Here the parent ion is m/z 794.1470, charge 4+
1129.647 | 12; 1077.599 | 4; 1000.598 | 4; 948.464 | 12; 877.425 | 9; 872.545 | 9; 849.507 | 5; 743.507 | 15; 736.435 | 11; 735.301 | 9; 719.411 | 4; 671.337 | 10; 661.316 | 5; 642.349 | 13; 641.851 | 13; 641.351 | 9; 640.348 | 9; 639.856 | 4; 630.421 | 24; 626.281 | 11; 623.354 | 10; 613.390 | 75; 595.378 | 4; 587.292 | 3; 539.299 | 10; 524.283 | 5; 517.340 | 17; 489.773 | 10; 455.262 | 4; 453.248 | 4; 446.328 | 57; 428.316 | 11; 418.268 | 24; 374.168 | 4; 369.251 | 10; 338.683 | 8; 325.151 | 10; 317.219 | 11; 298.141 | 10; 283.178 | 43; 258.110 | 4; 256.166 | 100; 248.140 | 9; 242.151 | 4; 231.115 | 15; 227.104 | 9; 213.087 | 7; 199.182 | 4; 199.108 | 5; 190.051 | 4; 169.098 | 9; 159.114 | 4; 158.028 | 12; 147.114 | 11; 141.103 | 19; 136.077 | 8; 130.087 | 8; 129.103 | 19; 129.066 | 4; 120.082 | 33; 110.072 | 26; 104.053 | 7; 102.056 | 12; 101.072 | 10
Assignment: KQ[Deamidated]FAPIHAEAPEFMEMSVEQEILVTGIK
Certainty: possible
Alternatives: KQFAPIHAEAPEFMEMSVEQEILVTGIK via the M+1 peak (possible)
Either deamidation, or the instrument picked a heavier isotope.
From protein: ATP synthase F(1) complex subunit beta, mitochondrial (ATP5F1B, P06576)
Location: 161-188
Taxon: Homo sapiens
Assigned peaks for the first candidate:
ion	m/z
y6-NH3	613.390
immonium F	120.082
immonium H	110.072
y4	418.268
y6	630.421
y1-H2O	129.103
y5	517.340
y7	743.507
y10	1129.647
immonium E	102.056
y1	147.114
y3	317.219
immonium Q	101.072
EAP internal	298.141
y8	872.545
y1-NH3	130.087
immonium M	104.053
y9	1000.598
y3++	159.114

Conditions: The sample under study is from Homo sapiens. Conditions of this sample: material: colon tissue; method: LC-MS/MS, Q Exactive HF. These are HCD spectra.